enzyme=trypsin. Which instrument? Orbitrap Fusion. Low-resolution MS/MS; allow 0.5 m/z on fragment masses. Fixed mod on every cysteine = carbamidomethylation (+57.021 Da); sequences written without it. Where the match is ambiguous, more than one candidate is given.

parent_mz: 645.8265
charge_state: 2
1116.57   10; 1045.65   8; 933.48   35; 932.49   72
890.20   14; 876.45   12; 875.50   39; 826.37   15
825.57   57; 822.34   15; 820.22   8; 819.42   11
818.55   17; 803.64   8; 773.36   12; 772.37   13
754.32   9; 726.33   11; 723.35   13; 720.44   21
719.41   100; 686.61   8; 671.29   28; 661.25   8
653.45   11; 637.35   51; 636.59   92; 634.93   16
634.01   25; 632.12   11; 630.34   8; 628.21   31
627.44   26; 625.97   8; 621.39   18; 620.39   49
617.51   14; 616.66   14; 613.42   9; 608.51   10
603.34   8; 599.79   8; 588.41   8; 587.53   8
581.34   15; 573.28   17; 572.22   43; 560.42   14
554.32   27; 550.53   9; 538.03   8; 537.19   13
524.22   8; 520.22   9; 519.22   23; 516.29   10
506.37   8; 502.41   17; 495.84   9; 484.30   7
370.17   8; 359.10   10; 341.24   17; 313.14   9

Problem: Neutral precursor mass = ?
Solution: From (m/z − 1.00728) × 2 we get 1289.638 Da.

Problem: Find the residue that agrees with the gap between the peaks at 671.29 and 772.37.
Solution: That is a gap of 101.08, so it matches threonine (T) (residue mass 101.05).

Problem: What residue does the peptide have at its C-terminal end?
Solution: Arginine, R.

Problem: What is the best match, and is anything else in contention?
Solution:
* GDSVGGVVTCIAR (very strong, 99%)

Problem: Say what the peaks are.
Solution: 341.24 (b4-H2O or y3-H2O), 359.10 (b4 or y3), 516.29 (y10 2+), 519.22 (y4), 520.22 (y4 M+1), 554.32 (b7-H2O), 572.22 (b7), 573.28 (b7 M+1), 603.34 (y5-NH3), 620.39 (y5), 621.39 (y5 M+1), 636.59 (parent-H2O 2+), 671.29 (b8), 719.41 (y6), 720.44 (y6 M+1), 754.32 (b9-H2O), 772.37 (b9), 818.55 (y7), 819.42 (y7 M+1), 875.50 (y8), 876.45 (y8 M+1), 932.49 (y9), 933.48 (y9 M+1), 1045.65 (b11), 1116.57 (b12)

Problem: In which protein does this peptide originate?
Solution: Chorismate synthase (KP509_04G005500, A0A8T2UXA4), residues 262 to 274.

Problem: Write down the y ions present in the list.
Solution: y4, y5, y6, y7, y8, y9 and y10.

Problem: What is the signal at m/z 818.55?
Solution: The peak at m/z 818.55 belongs to y7, i.e. the last 7 residues (VVTCIAR), charge 1+.